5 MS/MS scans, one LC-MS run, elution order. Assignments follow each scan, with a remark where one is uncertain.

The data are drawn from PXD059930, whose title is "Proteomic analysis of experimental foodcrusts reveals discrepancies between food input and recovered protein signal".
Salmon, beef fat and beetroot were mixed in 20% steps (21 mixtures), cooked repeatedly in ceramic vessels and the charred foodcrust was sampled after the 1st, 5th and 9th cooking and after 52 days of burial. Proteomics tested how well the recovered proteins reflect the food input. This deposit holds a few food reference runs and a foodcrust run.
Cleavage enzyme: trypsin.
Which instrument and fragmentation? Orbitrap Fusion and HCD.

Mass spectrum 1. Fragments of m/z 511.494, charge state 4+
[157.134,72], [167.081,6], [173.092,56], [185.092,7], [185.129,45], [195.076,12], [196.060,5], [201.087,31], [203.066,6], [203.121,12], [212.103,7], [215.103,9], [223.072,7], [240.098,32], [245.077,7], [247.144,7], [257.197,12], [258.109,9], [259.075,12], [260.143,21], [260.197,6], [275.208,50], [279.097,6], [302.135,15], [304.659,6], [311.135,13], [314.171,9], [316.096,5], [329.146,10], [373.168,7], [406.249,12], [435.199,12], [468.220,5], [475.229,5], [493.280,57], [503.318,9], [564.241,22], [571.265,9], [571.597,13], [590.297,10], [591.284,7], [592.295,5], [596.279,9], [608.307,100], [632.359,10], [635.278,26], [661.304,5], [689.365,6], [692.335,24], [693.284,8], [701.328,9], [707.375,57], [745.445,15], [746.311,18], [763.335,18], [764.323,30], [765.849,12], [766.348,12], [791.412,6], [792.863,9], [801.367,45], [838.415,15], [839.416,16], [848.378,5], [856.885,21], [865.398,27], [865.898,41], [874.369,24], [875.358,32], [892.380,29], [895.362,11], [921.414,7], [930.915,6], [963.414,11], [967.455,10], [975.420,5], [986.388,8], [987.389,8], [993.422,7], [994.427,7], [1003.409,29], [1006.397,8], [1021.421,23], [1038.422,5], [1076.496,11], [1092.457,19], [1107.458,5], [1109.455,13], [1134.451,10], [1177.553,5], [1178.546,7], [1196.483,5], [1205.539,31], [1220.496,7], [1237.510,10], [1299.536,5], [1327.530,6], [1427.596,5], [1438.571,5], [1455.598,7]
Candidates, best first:
- LAEQAERYDEMVDSMKK [75%]
- something unlisted [25%]
Annotation: 157.134 [a2], 173.092 [int AE-CO], 185.129 [b2], 201.087 [int AE], 203.066 [int DS], 215.103 [int VD], 240.098 [int EQ-H2O], 245.077 [int DE], 247.144 [y4^2], 257.197 [y2-H2O], 258.109 [int EQ], 260.143 [int MK], 275.208 [y2], 279.097 [int YD], 302.135 [int VDS], 304.659 [y5^2], 311.135 [int AEQ-H2O], 314.171 [b3], 329.146 [int AEQ], 406.249 [y3], 435.199 [int RYD], 475.229 [y8-H2O^2], 493.280 [y4], 564.241 [int ERYD], 590.297 [y5-H2O], 591.284 [y5-NH3], 608.307 [y5], 689.365 [y6-H2O], 701.328 [y11^2], 707.375 [y6], 765.849 [y12^2], 766.348 [y12^2 M+1], 792.863 [y13-NH3^2], 801.367 [y13^2], 838.415 [y7], 856.885 [y14-NH3^2], 865.398 [y14^2], 865.898 [y14^2 M+1], 921.414 [y15-NH3^2], 967.455 [y8], 1076.496 [b9], 1177.553 [a10], 1205.539 [b10]

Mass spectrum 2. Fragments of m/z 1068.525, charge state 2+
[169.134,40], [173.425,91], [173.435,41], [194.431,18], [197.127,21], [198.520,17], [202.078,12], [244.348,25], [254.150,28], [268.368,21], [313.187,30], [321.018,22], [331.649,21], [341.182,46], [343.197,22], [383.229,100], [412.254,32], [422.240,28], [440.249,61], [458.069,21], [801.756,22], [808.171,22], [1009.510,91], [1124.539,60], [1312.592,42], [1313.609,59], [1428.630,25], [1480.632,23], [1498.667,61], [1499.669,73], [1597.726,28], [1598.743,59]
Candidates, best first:
- VSGPVVVADGMN[Deamidated]GAAMYELVR [90%]
Modified residues: deamidation on N12
Annotation: 254.150 [int GPV], 313.187 [a4], 341.182 [b4], 412.254 [a5], 422.240 [b5-H2O], 440.249 [b5], 1009.510 [y9], 1124.539 [y10], 1312.592 [y12], 1480.632 [y14-H2O], 1498.667 [y14], 1499.669 [y14 M+1], 1597.726 [y15]

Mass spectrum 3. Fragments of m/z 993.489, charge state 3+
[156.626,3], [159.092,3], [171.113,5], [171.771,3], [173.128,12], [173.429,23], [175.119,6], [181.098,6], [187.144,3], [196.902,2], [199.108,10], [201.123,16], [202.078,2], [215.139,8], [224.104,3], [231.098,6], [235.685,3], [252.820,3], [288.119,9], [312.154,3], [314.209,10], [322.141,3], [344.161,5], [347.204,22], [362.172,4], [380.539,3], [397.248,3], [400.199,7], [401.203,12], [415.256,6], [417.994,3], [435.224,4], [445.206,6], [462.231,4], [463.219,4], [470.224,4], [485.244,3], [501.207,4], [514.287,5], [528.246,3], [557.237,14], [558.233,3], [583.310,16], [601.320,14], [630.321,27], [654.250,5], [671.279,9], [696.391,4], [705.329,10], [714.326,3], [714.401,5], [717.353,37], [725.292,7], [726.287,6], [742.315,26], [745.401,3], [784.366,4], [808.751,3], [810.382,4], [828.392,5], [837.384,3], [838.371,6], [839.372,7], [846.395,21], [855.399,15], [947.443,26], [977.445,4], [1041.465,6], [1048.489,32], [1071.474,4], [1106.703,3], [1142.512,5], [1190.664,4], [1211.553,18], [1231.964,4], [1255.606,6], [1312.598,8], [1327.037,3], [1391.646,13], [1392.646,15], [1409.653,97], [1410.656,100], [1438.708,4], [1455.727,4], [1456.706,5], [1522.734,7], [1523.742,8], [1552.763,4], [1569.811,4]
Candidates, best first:
- SIITGELPSGWENALPTYTTESPADATR selected as M+1 [98%]
Modified residues: none
Annotation: 159.092 [imm. W], 171.113 [int PT-CO], 173.128 [a2], 175.119 [y1], 181.098 [int PT-H2O], 187.144 [int IT-CO], 199.108 [int PT], 201.123 [b2], 215.139 [int IT], 231.098 [int TE], 288.119 [int TGE], 314.209 [b3], 344.161 [int PTY-H2O], 347.204 [y3], 362.172 [int PTY], 397.248 [b4-H2O], 401.203 [int ITGE], 415.256 [b4], 445.206 [y4-NH3], 462.231 [y4], 463.219 [int PTYT], 501.207 [int WENA], 557.237 [int PSGWE], 583.310 [b6-H2O], 601.320 [b6], 630.321 [y6], 671.279 [int PSGWEN], 696.391 [b7-H2O], 705.329 [y13^2], 714.401 [b7], 717.353 [y7], 828.392 [y8-H2O], 846.395 [y8], 947.443 [y9], 1048.489 [y10], 1211.553 [y11], 1312.598 [y12], 1391.646 [y13-H2O], 1392.646 [y13-H2O M+1], 1409.653 [y13], 1410.656 [y13 M+1], 1522.734 [y14], 1523.742 [y14 M+1]

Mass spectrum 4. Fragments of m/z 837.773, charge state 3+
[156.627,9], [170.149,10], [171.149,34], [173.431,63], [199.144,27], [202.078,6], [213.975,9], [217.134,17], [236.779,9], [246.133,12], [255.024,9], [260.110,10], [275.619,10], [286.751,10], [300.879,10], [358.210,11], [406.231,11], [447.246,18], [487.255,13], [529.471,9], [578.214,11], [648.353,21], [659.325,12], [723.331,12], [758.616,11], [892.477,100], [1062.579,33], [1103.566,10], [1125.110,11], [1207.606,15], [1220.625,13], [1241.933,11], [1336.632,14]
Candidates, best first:
- VVSSETAKAFADEIGIPFLETSAK selected as M+1 [90%]
Modified residues: none
Annotation: 171.149 [a2], 199.144 [b2], 358.210 [int IPF], 406.231 [y4], 487.255 [int PFLE], 648.353 [y6], 659.325 [b13-H2O^2], 892.477 [y8], 1062.579 [y10], 1103.566 [b21^2]

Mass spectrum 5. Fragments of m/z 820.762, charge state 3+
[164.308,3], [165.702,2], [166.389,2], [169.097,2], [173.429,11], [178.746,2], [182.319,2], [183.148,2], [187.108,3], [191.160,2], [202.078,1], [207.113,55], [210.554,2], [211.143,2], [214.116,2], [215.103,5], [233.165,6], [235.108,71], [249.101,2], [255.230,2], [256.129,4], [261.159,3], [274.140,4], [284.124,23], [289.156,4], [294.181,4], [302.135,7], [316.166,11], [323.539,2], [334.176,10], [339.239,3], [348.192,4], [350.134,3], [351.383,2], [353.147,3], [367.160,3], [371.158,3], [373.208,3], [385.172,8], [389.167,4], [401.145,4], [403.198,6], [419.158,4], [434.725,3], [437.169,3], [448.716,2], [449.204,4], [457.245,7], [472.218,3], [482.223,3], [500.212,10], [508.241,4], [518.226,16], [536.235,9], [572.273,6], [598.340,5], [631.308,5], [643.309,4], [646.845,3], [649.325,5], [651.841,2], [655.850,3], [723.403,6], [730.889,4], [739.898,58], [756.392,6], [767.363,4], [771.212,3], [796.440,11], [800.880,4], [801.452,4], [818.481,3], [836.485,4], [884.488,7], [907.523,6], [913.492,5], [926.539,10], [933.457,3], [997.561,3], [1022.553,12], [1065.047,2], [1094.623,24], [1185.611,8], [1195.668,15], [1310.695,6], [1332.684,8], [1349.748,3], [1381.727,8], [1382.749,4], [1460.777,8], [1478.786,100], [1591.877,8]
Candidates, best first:
- YAVN[Deamidated]SVSFIPADTPLKLADYFK [90%]
Modified residues: deamidation on N4
Annotation: 169.097 [int PA], 183.148 [int IP-CO], 187.108 [int SV], 207.113 [a2], 211.143 [int IP], 215.103 [int VN[Deamidated]], 233.165 [int FI-CO], 235.108 [b2], 256.129 [int SVS-H2O], 261.159 [int FI], 274.140 [int SVS], 284.124 [int PAD], 294.181 [y2], 302.135 [int VN[Deamidated]S], 316.166 [b3-H2O], 334.176 [b3], 339.239 [int PLK], 348.192 [int SFI], 350.134 [int ADY], 385.172 [int PADT], 389.167 [int N[Deamidated]SVS], 449.204 [b4], 457.245 [y3], 482.223 [int PADTP], 508.241 [a5], 518.226 [b5-H2O], 536.235 [b5], 572.273 [y4], 598.340 [y10^2], 643.309 [y5], 646.845 [y11-H2O^2], 655.850 [y11^2], 730.889 [y13-H2O^2], 739.898 [y13^2], 756.392 [y6], 796.440 [y14^2], 884.488 [y7], 913.492 [y16^2], 1094.623 [y9], 1195.668 [y10], 1310.695 [y11], 1381.727 [y12], 1460.777 [y13-H2O], 1478.786 [y13], 1591.877 [y14]